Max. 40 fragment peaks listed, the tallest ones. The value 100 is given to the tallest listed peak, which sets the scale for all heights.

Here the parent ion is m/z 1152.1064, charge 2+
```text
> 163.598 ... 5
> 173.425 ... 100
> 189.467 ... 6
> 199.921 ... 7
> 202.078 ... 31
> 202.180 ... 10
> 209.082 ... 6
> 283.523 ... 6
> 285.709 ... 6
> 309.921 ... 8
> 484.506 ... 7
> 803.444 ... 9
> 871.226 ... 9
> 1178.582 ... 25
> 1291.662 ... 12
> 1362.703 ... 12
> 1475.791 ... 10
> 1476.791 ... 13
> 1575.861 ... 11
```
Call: WVDTQVVLALPYDTPIPGYR
Confidence in the match: fairly high
Mods: none
Elemental formula: C109H163N25O30
Calculated mass: 2302.1998 Da
Intensity explained: 28%
Cleavages seen: 5 of 19
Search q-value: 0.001
Source protein: Alpha-1,4 glucan phosphorylase (pygma, A0A1S3L2W8)
Residues: 216-235
Organism: Salmo salar
Stretches of unproven order: W1-V7, P11-D13, T14-R20
Annotated peaks: y7 at 803.444, y10 at 1178.582, y11 at 1291.662, y12 at 1362.703, y13 at 1475.791, y13 isotope at 1476.791

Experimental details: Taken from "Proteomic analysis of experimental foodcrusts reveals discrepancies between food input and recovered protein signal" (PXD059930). The digesting enzyme was trypsin. Tandem mass spectra were obtained on Orbitrap Fusion by means of HCD fragmentation.